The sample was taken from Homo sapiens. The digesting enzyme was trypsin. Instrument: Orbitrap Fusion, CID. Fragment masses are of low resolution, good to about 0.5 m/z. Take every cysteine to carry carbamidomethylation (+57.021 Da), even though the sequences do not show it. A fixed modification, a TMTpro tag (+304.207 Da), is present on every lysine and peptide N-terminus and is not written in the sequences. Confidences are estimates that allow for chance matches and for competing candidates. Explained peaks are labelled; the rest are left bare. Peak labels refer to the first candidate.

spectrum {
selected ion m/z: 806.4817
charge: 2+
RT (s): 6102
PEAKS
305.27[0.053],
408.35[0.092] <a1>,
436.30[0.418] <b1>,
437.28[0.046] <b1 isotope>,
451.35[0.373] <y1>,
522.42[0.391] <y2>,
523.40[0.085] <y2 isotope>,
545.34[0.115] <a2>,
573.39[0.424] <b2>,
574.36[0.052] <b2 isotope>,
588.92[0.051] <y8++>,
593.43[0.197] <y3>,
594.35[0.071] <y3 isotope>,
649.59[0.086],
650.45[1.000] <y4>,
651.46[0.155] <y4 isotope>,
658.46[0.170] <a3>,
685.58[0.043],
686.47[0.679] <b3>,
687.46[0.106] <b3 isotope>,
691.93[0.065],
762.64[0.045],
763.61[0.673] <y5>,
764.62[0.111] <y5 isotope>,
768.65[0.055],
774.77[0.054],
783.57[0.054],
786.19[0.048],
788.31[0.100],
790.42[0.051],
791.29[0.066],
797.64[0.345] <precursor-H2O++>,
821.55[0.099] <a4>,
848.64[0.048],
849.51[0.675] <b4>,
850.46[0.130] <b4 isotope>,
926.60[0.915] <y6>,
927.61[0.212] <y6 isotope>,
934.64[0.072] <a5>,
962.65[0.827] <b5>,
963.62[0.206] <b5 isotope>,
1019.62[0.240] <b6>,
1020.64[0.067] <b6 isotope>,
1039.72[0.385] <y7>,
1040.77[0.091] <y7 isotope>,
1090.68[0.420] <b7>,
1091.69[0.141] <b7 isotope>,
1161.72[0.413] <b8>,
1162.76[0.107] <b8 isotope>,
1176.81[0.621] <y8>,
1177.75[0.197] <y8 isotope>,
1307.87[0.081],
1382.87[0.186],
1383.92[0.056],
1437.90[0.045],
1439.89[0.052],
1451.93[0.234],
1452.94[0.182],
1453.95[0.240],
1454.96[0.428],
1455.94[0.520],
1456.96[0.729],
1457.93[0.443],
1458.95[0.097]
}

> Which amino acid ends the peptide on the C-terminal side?
Lysine, K.

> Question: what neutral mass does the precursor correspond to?
1610.949 Da, where the mass equals 2 times (m/z − 1.00728).

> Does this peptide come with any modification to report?
No, there is none to report.

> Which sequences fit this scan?
MHLYLGAAK
Reliability: secure, 99%